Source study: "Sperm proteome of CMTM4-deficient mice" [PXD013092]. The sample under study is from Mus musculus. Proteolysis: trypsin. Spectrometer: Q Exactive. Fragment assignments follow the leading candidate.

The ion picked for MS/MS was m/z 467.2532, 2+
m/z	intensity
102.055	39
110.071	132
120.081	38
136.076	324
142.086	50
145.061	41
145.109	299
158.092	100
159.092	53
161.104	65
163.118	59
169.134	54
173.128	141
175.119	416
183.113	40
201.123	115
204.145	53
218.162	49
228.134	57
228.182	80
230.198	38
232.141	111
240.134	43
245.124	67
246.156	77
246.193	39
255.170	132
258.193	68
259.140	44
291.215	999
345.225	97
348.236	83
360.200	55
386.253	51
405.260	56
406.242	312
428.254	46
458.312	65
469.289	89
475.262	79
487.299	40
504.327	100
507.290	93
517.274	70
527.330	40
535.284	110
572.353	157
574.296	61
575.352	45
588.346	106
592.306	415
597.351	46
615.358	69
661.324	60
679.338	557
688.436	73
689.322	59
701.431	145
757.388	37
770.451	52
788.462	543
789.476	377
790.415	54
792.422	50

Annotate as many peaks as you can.
y1 at 291.215, y2 at 406.242, y3 at 535.284, y4 at 592.306, y5 at 679.338, y6 at 792.422, b1 at 142.086, b2 at 255.170, y3-H2O at 517.274, y4-H2O at 574.296, y5-H2O at 661.324, immonium E at 102.055, cleaved tag at 145.109

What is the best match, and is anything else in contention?
[Acetyl]-VLSGEDK[iTRAQ4plex]
Chance of being right: 99%

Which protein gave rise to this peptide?
Hemoglobin subunit alpha (Hba, P01942), residues 2 to 8; it is shared, with other genes numbering 7.